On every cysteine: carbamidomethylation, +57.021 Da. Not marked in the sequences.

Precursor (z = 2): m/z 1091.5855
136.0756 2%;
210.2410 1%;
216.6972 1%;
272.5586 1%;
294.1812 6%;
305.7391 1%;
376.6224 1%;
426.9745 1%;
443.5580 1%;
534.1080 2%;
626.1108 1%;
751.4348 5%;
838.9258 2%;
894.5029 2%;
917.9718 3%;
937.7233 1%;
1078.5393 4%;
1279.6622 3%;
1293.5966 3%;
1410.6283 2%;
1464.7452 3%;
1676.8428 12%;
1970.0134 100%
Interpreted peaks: 294.18 (internal PPV), 751.43 (y7), 838.93 (y16²⁺), 1078.54 (y10), 1676.84 (y16), 1970.01 (y19)
Peptide: VLPPVPTEGLTPDDVPALADR[Label:13C(6)15N(4)] (0.60)

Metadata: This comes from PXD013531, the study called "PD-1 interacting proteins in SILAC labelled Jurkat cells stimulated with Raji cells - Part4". Origin (species): Homo sapiens. Recorded for this sample: strain: Jurkat T cells with heavy-labelled Raji B cells; material: PD-1-OST affinity-purified complexes from cell lysate; extract: Strep-Tactin affinity purification. The protease used was trypsin. Which instrument? Orbitrap Fusion Lumos. The peak lists were processed by MaxQuant, which moves fragments of known charge to their 1+ m/z.